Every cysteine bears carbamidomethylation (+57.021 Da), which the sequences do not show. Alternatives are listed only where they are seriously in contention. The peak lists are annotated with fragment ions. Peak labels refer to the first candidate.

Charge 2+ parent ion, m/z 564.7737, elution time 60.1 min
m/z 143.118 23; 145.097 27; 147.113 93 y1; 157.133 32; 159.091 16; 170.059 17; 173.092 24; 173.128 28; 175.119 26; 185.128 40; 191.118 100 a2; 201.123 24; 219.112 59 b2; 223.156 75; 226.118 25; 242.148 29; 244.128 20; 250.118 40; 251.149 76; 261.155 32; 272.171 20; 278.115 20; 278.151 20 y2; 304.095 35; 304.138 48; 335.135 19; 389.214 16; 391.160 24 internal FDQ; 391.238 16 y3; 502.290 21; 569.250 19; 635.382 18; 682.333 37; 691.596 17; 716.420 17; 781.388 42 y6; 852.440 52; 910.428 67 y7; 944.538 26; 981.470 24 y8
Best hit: FAEFDQIMK
Certainty: firm
Elemental formula: C52H77N11O15S; Mass error: +0.6 ppm; Share of listed intensity explained: 33%; Cleavages seen: 6 of 8; Neutral mass: 1127.533 Da; Order not fixed by the main ion series: F4-Q6
Apparently also in the isolation window: NYGLLSCFR (2+), giving 175.119: y1; 278.115: b2; 335.135: b3; 569.250: y4; 682.333: y5; 852.440: y7

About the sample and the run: Organism(s): Bos taurus. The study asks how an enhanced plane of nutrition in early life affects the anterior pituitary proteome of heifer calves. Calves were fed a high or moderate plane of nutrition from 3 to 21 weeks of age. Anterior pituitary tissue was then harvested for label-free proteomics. Recorded for this sample: material: anterior pituitary; time: 21 weeks of age. The digesting enzyme was trypsin. Acquisition: HCD on Q Exactive HF.